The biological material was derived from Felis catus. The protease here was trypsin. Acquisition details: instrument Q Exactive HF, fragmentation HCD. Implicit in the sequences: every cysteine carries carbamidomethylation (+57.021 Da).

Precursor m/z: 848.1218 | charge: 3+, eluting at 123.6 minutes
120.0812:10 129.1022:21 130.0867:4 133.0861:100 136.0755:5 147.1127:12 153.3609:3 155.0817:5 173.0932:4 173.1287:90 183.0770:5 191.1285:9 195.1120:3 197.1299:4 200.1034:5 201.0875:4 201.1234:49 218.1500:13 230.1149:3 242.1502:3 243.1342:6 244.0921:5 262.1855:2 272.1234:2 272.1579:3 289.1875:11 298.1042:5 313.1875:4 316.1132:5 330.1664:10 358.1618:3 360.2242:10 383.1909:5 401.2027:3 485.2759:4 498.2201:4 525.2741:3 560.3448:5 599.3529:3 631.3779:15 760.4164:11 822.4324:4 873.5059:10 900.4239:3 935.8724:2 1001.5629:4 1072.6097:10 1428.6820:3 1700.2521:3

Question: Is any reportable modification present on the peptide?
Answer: None.

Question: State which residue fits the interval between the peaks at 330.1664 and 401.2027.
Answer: A difference of 71.0363 is observed; it matches alanine (A), residue mass 71.0371.

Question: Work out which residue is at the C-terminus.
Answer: Lysine (K)

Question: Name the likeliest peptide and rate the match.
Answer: SLEADLEDLKDQIAQLEASLAAAK
Assignment confidence: 0.99
Alternatives: -

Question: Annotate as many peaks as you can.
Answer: [(173.1287, "a2"), (201.1234, "b2"), (129.1022, "y1-H2O"), (631.3779, "y7"), (218.1500, "y2"), (147.1127, "y1"), (289.1875, "y3"), (760.4164, "y8"), (873.5059, "y9"), (1072.6097, "y11"), (330.1664, "b3"), (360.2242, "y4"), (243.1342, "internal LE"), (183.0770, "internal EA-H2O"), (316.1132, "internal EAD"), (244.0921, "internal DQ"), (298.1042, "internal EAD-H2O"), (383.1909, "b4-H2O"), (560.3448, "y6"), (200.1034, "internal AQ"), (201.0875, "internal EA"), (1001.5629, "y10"), (173.0932, "internal EA-CO"), (130.0867, "y1-NH3"), (498.2201, "b5-H2O"), (313.1875, "internal QIA"), (242.1502, "internal QI"), (401.2027, "b4"), (358.1618, "internal DLE"), (272.1579, "y3-NH3")]